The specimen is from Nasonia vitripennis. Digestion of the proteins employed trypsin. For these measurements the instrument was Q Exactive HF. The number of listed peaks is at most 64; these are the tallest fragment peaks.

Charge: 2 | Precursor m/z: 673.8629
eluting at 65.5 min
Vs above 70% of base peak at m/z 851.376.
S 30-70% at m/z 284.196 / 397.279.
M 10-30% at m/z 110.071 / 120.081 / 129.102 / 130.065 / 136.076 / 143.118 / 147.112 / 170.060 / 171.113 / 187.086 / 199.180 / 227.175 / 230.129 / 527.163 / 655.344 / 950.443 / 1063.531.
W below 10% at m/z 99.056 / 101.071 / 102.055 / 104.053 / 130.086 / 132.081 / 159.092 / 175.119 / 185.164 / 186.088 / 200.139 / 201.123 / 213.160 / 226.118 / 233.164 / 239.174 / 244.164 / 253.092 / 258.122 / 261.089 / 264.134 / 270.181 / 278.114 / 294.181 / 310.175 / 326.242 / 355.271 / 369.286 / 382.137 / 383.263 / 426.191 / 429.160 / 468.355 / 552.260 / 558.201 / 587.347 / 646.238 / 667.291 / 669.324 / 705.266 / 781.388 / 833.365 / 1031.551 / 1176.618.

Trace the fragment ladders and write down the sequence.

The precursor is at m/z 673.8629, its charge is 2+, and its neutral mass is 1345.711 Da.

y series, read from the C-terminus, beginning at water plus a proton (19.018):
y1 147.112: +128.094 = K
y2 294.181: +147.069 = F
y4 552.260: +258.079 = possibly E + E
y5 667.291: +115.031 = D
y7 851.376: +184.085 = perhaps P + S (order unknown)
y8 950.443: +99.067 = V
y9 1063.531: +113.088 = L/I
y10 1176.618: +113.087 = L/I
Gap from the last y ion to MH+: 170.10 = perhaps A + V, or G + L/I (order unknown)

b ions read from the N-terminal end; the starting point is a proton (1.007):
b2 171.113: +170.106 = perhaps A + V, or G + L/I (order unknown)
b3 284.196: +113.083 = L/I
b4 397.279: +113.083 = L/I

That gives <170.106>LLV<184.085>D<258.079>FK; these steps do not settle the rest. Read L as L or I.

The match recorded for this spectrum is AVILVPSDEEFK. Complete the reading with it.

The gap of 170.106 is AV, calculated 170.106.
The gap of 184.085 is PS, calculated 184.085.
The gap of 258.079 is EE, calculated 258.085.
The peptide's calculated mass is 1345.713 Da.

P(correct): 99%
Annotated peaks:
851.376: y7
284.196: b3
397.279: b4
171.113: b2
950.443: y8
129.102: y1-18
120.081: F immonium
227.175: int(IL)
143.118: a2
1063.531: y9
199.180: int(IL-28)
147.112: y1
558.201: int(PSDEE)
369.286: a4
426.191: y7^2+
130.086: y1-17
326.242: int(VIL)
185.164: int(VI-28)
833.365: y7-18
1176.618: y10
705.266: int(PSDEEF)
429.160: int(PSDE)
213.160: int(VI)
102.055: E immonium
294.181: y2
552.260: y4
667.291: y5